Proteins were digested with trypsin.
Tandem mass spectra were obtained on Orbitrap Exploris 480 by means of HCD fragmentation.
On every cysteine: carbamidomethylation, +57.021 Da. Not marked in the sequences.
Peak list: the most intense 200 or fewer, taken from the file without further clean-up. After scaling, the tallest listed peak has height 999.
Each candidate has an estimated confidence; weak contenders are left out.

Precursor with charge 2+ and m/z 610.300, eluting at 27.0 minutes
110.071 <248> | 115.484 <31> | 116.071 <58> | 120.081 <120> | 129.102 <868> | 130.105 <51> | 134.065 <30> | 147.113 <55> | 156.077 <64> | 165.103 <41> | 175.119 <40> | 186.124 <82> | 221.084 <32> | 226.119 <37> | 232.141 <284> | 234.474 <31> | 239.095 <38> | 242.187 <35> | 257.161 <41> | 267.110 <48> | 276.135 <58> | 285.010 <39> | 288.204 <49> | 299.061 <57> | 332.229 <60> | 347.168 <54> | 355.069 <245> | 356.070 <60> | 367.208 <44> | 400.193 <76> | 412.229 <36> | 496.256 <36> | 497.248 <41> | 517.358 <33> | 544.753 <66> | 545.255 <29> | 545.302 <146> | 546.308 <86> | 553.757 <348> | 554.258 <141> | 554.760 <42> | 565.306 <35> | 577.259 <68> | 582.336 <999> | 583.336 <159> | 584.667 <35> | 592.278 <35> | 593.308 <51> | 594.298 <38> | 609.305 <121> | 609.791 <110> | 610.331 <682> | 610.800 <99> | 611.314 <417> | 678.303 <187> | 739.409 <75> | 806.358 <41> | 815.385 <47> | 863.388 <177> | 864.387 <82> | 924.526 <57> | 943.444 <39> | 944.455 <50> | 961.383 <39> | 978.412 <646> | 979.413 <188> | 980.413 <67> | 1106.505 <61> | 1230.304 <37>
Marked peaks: y1 (175.119) | y2 (232.141) | b2 (242.187) | y3 (347.168) | y10-18(2+) (544.753) | y10-18(2+) iso1 (545.255) | y10(2+) (553.757) | y10(2+) iso1 (554.258) | y10(2+) iso2 (554.760) | y5 (577.259) | y6 (678.303) | y7 (806.358) | y8 (863.388) | y8 iso1 (864.387) | y9-17 (961.383) | y9 (978.412) | y9 iso1 (979.413) | y9 iso2 (980.413) | y10 (1106.505)
Peptide: IKDGQTTEDGR
Probability: 0.99
Modified residues: none
Molecular formula: C48H82N16O21
Intensity explained: 30%
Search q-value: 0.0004
Observed mass: 1218.585 Da